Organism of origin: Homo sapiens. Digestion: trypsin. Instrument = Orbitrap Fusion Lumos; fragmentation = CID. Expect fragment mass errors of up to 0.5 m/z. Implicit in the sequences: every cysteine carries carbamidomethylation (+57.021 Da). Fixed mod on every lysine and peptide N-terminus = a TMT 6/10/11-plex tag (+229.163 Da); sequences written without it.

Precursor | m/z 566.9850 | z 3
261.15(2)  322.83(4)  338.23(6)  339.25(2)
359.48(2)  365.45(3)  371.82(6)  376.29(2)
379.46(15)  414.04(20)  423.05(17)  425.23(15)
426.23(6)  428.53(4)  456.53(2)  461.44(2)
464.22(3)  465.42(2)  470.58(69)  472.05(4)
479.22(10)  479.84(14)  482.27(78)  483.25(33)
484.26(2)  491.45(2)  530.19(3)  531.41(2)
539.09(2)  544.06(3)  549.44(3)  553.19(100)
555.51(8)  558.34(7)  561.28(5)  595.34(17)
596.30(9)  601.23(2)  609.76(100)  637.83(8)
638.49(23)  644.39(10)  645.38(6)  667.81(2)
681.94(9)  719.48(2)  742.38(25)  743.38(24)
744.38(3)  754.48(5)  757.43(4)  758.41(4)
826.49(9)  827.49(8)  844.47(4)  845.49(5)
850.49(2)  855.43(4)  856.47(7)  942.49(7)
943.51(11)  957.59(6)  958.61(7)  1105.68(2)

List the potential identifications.
TAQNLSIFLGSYR (0.99)

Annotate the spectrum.
338.23 [y2], 371.82 [y6++], 379.46 [b5++], 414.04 [b6-H2O++], 423.05 [b6++], 425.23 [y3], 464.22 [y4-H2O], 470.58 [b7-H2O++], 479.22 [b7++], 482.27 [y4], 483.25 [y4 iso1], 530.19 [b3], 553.19 [b8++], 595.34 [y5], 609.76 [b9++], 637.83 [b10++], 644.39 [b4], 742.38 [y6], 757.43 [b5], 826.49 [b6-H2O], 844.47 [b6], 855.43 [y7], 942.49 [y8], 957.59 [b7]